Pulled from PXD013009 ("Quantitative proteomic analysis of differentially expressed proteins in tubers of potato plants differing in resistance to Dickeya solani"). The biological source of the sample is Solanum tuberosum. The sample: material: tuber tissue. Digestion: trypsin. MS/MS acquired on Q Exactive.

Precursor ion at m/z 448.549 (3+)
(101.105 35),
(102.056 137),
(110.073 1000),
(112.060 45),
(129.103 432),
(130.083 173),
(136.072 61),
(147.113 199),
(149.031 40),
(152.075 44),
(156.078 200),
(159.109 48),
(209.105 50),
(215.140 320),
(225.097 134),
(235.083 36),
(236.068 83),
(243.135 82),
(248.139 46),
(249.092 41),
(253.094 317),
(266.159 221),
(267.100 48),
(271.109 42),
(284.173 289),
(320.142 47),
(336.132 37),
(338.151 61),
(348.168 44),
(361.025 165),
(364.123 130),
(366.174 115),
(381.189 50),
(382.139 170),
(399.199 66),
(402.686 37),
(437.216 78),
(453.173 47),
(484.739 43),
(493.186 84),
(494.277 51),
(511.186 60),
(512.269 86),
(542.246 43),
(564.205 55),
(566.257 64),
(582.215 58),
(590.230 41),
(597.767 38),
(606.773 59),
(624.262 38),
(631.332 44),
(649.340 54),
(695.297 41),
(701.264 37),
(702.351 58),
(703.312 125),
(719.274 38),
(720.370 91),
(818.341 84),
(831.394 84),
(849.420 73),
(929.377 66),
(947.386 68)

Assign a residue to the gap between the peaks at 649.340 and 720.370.
The distance between the peaks is 71.030, which fits the residue mass of alanine (A), 71.037.

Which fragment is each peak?
- 147.113: y1
- 284.173: y2
- 399.199: y3
- 649.340: y5
- 720.370: y6
- 849.420: y7
- 243.135: b2
- 624.262: b5
- 695.297: b6
- 129.103: y1-H2O
- 266.159: y2-H2O
- 381.189: y3-H2O
- 494.277: y4-H2O
- 631.332: y5-H2O
- 484.739: y8-H2O++
- 542.246: y9-H2O++
- 606.773: y10-H2O++
- 215.140: a2
- 366.174: internal HLD
- 437.216: internal AHLD
- 453.173: internal DHEA
- 102.056: imm. E
- 110.073: imm. H

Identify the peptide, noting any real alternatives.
{"LEDHEAHLDHK": "99%"}

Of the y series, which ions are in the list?
y1, y2, y3, y5, y6 and y7.

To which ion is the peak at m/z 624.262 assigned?
Ion b5 is the peak at m/z 624.262: the first 5 residues (LEDHE), charge 1+.

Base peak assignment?
Assignment for m/z 110.073: imm. H, i.e. the immonium ion of histidine.

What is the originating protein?
Thioredoxin-like protein Clot (LOC102606005, M1CHX0), residues 114 to 124.